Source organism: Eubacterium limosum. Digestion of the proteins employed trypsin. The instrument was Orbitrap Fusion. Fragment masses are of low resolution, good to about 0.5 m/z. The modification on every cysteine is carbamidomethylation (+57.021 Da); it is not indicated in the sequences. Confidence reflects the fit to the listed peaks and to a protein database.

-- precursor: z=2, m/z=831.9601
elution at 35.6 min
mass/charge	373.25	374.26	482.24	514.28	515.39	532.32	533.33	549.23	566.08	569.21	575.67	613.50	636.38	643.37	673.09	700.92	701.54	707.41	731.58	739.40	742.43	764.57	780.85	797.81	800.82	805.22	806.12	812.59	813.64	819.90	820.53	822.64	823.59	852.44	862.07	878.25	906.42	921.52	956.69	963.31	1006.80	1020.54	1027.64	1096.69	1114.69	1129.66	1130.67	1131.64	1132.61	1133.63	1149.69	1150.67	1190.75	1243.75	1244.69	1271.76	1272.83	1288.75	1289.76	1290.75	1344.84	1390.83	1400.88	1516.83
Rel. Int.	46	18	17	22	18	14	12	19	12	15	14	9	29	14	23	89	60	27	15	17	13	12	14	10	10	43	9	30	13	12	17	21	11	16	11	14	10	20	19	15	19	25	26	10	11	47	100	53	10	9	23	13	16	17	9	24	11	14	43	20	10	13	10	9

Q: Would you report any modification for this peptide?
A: Modifications to report: none.

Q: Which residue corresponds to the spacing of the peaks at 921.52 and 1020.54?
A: For a gap of 99.02, the match is valine (V), with residue mass 99.07.

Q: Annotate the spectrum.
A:
ion	m/z
y4	549.23
y5	636.38
y6	707.41
y7	820.53
y8	921.52
y9	1020.54
y10	1133.63
y11	1190.75
y13	1400.88
y13 2+	700.92
b6	643.37
b7	742.43
b9	956.69
b10	1027.64
b11	1114.69
b14	1516.83
y4-NH3	532.32
b11-H2O	1096.69

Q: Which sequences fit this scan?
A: VYPIGIVTLASCIEK
Chance of being right: 0.99

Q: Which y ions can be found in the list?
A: y4, y5, y6, y7, y8, y9, y10, y11 and y13.

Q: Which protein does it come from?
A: B12-binding domain-containing radical SAM protein (B2M23_05570, A0AAC9QSV6), residues 20 to 34 (other genes whose proteins hold it: 2).

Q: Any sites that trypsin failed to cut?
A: No missed sites.